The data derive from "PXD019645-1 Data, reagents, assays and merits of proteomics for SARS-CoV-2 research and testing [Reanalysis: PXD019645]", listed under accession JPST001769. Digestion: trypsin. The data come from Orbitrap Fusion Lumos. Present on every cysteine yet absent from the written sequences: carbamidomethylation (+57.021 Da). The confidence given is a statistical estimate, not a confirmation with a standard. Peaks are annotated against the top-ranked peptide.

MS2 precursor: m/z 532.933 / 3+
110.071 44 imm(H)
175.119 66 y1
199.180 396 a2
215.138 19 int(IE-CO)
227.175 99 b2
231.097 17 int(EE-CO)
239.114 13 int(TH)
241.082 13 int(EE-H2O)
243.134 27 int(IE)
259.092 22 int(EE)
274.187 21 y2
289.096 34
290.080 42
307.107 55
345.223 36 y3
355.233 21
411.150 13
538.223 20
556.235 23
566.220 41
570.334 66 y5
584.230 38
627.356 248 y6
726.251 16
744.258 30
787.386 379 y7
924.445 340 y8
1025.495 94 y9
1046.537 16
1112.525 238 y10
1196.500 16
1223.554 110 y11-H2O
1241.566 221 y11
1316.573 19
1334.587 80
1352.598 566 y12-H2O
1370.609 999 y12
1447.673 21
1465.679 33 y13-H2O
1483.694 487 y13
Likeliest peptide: IIEESTHCGPQAVR
Estimated probability: 0.99
Not ruled out: -
Mods: only the fixed ones
Formula: C66H109N21O23S
Theoretical neutral mass: 1595.7726 Da
Backbone bonds with an ion: 12 of 13
Neutral mass: 1595.777 Da
Stretches of unproven order: P10-Q11